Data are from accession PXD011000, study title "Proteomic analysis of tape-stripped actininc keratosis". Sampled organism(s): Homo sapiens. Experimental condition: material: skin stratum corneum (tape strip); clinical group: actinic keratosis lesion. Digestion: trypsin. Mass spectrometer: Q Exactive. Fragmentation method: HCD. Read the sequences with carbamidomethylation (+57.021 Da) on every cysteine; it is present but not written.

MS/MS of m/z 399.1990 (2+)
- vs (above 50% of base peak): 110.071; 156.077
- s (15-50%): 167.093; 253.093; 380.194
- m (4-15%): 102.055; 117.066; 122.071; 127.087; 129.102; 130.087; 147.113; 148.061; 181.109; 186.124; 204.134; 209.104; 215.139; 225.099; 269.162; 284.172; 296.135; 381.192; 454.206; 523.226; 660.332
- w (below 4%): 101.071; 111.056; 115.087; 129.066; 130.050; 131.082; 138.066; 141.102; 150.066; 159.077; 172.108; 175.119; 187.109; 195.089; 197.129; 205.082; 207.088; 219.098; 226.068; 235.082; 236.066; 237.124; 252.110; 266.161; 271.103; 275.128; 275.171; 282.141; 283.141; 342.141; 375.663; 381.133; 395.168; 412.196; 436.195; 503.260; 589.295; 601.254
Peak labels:
ion	m/z
y1 +K	147.113
y2 +G	204.134
y3 +A	275.171
y6 +ADQ	589.295
y7 +A	660.332
b2 +HA	209.104
b4 +AD	395.168
b5 +Q	523.226
y1-H2O	129.102
y1-NH3	130.087
y2-H2O	186.124
y2-NH3	187.109
a2	181.109
Q immonium	101.071
H immonium	110.071
ID: HAADQAGK - 90%
Molecular formula: C32H52N12O12
Precursor error: +0.9 ppm
Explained intensity: 36%
Backbone bonds with an ion: 6 of 7
Protein match: Suprabasin (SBSN, Q6UWP8)
Observed mass: 796.383 Da
Stretches of unproven order: A3-D4